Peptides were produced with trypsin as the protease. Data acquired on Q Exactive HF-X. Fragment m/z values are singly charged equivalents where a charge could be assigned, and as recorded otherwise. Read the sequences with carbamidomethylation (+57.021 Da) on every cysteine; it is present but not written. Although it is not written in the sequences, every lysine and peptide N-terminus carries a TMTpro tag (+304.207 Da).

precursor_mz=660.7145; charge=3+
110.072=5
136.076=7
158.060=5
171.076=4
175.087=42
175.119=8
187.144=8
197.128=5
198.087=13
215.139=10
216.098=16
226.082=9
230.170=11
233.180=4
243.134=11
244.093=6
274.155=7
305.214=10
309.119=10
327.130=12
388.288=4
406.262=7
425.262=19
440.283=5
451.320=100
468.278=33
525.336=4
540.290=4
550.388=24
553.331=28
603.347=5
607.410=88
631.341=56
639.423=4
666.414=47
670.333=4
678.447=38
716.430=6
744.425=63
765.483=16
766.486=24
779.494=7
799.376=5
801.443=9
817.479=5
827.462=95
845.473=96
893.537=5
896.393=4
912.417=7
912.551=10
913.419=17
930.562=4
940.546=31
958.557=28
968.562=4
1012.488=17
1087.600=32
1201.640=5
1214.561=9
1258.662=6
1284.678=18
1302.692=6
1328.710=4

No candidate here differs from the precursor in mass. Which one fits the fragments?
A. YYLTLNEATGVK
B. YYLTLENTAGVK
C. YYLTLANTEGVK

It is B, YYLTLENTAGVK. Matched b and y ions per candidate: 10 for A, 14 for B and 8 for C.

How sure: 99%
Ion assignments: y_1+ = 451.320 | y_2+ = 550.388 | y_3+ = 607.410 | y_4+ = 678.447 | y_5+ = 779.494 | y_6+ = 893.537 | b_1+ = 468.278 | b_2+ = 631.341 | b_3+ = 744.425 | b_4+ = 845.473 | b_5+ = 958.557 | b_6+ = 1087.600 | b_7+ = 1201.640 | b_8+ = 1302.692 | b_4-H2O+ = 827.462 | b_5-H2O+ = 940.546 | b_8-H2O+ = 1284.678 | a_1+ = 440.283 | a_2+ = 603.347 | a_3+ = 716.430 | a_4+ = 817.479 | a_5+ = 930.562 | int. LT-CO = 187.144 | int. LT-H2O = 197.128 | int. NT-H2O = 198.087 | int. LT = 215.139 | int. NT = 216.098 | int. EN-H2O = 226.082 | int. LE = 243.134 | int. EN = 244.093 | Imm-Y = 136.076 | intact tag = 305.214